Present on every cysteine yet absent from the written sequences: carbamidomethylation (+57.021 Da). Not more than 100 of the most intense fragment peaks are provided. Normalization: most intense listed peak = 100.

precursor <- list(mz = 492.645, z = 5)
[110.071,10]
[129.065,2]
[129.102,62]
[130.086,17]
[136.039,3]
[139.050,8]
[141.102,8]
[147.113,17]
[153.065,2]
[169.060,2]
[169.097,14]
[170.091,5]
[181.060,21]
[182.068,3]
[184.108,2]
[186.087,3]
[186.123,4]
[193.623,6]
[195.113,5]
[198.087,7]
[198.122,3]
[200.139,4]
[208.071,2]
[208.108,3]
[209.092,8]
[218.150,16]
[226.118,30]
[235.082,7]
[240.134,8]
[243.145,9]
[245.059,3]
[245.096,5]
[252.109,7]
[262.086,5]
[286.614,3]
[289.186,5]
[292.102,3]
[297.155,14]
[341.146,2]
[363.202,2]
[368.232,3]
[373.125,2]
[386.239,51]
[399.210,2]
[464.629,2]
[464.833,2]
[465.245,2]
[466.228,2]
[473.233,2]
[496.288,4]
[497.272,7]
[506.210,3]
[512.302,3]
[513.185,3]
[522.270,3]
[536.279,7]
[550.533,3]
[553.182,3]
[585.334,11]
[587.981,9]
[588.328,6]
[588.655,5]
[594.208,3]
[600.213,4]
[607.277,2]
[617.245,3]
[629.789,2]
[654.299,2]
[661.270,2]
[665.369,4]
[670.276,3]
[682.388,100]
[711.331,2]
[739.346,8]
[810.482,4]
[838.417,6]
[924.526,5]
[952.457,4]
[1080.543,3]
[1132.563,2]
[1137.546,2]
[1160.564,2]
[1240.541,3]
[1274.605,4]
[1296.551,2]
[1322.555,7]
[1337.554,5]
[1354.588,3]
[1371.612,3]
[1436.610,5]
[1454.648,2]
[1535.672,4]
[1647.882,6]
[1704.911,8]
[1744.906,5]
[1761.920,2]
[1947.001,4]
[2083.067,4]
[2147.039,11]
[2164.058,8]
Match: NM[Oxidation]NHGQGGQRPNEVNKPAQPAAK
ID confidence: 0.99
Could also be: none close
Chemical formula: C100H163N37O34S; Cleavages seen: 14 of 22; Precursor neutral mass: 2458.189 Da
Assignments: 110.071 is imm H, 129.102 is y1-H2O, 130.086 is y1-NH3, 141.102 is int. PA-CO, 147.113 is y1, 169.097 is int. PA, 186.087 is int. GQ, 193.623 is y4++, 198.087 is b2-CH4SO, 198.122 is int. QP-CO, 200.139 is y2-H2O, 218.150 is y2, 226.118 is int. QP, 240.134 is int. PAA, 243.145 is int. NK, 245.059 is b2-NH3, 252.109 is int. NH, 262.086 is b2, 289.186 is y3, 297.155 is int. PAQ, 341.146 is int. PNE, 386.239 is y4, 399.210 is int. GGQR, 465.245 is int. PAQPA, 497.272 is y5-NH3, 506.210 is b5-CH4SO, 512.302 is y10++, 513.185 is b4, 536.279 is int. PAQPAA, 553.182 is b5-NH3, 585.334 is y6, 587.981 is y17+++, 682.388 is y7, 810.482 is y8, 924.526 is y9, 1436.610 is b13, 1535.672 is b14, 1647.882 is y15, 1704.911 is y16, 1744.906 is y17-NH3, 1761.920 is y17, 1947.001 is y19

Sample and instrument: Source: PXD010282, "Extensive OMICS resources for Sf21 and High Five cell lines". The study's record names Spodoptera frugiperda and Trichoplusia ni. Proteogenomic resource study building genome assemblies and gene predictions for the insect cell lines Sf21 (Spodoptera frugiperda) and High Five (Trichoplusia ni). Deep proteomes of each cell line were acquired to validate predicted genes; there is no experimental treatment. Recorded for this sample: strain: Sf21; material: cells; extract: tryptic peptides, high pH reversed-phase prefractionated; method: MaxQuant Andromeda peak list, HCD FTMS. Enzyme used for proteolysis: trypsin. Note that fragments of known charge are reported as if singly charged.